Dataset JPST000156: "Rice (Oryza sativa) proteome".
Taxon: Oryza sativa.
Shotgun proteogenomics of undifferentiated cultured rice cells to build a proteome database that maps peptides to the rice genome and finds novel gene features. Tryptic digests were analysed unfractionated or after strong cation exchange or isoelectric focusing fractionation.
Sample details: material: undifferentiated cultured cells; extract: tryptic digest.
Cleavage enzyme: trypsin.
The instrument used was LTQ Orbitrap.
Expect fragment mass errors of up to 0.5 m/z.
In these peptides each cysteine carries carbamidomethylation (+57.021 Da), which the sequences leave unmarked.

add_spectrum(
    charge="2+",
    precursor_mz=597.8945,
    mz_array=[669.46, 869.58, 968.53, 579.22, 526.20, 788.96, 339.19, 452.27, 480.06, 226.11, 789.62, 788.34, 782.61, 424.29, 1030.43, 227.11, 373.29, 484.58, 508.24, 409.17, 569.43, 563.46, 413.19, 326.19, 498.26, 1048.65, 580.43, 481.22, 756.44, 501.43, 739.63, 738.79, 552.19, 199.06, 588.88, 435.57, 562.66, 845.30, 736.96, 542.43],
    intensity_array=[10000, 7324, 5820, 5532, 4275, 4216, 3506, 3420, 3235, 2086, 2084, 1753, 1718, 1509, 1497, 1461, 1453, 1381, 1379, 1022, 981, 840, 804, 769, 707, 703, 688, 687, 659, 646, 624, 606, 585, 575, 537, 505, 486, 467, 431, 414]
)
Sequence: ILVSLAPQLIK - 99%
PTMs: none
Elemental formula: C57H103N13O14
Mass error: -0.2 ppm
Matched intensity: 58%
Backbone bonds with an ion: 7 of 10
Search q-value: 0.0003
Measured neutral mass: 1193.774 Da
Peak labels:
373.29: y(3)
501.43: y(4)
669.46: y(6)
782.61: y(7)
869.58: y(8)
435.57: y(8)++
968.53: y(9)
326.19: b(3)
413.19: b(4)
526.20: b(5)
1048.65: b(10)
508.24: b(5)-H2O
579.22: b(6)-H2O
1030.43: b(10)-H2O
199.06: a(2)
498.26: a(5)
569.43: a(6)
588.88: precursor-H2O++